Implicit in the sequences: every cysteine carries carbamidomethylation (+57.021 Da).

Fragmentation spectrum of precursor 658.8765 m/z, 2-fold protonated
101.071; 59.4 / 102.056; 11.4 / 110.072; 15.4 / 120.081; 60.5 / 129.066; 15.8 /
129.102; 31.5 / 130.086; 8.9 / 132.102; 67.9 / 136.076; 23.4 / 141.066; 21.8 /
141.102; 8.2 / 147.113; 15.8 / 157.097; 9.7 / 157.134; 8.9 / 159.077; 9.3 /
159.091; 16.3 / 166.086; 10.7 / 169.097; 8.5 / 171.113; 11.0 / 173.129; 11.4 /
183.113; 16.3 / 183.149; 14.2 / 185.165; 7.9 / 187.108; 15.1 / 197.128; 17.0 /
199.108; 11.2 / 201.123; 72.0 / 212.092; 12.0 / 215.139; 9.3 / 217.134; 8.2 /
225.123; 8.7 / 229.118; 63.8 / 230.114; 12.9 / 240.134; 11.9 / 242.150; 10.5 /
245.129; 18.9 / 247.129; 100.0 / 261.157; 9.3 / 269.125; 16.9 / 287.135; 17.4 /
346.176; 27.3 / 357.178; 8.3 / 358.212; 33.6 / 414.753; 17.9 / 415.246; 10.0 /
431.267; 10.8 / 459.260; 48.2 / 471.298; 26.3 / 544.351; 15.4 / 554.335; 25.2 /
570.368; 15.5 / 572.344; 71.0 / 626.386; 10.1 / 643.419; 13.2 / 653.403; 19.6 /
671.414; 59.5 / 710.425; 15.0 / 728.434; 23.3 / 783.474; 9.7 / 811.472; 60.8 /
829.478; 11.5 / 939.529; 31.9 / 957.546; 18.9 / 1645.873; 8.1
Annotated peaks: 101.071: immonium Q | 120.081: immonium F | 129.102: internal VG-CO | 132.102: y1 | 141.066: internal GT-H2O | 157.097: internal VG | 159.077: internal GT | 171.113: a2 | 199.108: b2 | 217.134: internal PF-CO | 229.118: y2-H2O | 230.114: internal TQ | 242.150: internal QI | 245.129: internal PF | 247.129: y2 | 261.157: internal FL | 269.125: internal GTQ-H2O | 287.135: internal GTQ | 346.176: b3 | 357.178: internal QID | 358.212: internal PFL | 431.267: a4 | 459.260: b4 | 471.298: internal PFLL | 544.351: a5 | 554.335: b5-H2O | 570.368: internal PFLLV | 572.344: b5 | 643.419: a6 | 653.403: b6-H2O | 671.414: b6 | 710.425: b7-H2O | 728.434: b7 | 811.472: b8-H2O | 829.478: b8 | 939.529: b9-H2O | 957.546: b9
Suggested sequence: TPFLLVGTQIDL (prob. 0.99)
Error: -0.2 ppm
Matched intensity: 73%
Bonds covered: 10 of 11
Protein: Cell division control protein 42 homolog (Cdc42, P60766)
Location: 108-119
Organism: Mus musculus
Neutral mass: 1315.738 Da
Termini: one end was not made by the enzyme
Order taken from the database: T1-P2

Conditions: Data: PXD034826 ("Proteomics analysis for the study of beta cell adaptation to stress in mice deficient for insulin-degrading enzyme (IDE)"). The biological material was derived from Mus musculus. Sample conditions: strain: NOD; material: pancreatic islets. Protease: trypsin. Mass spectrometer used: timsTOF. Peaks come from MaxQuant's processed lists, in which most multiply charged fragments are given as 1+.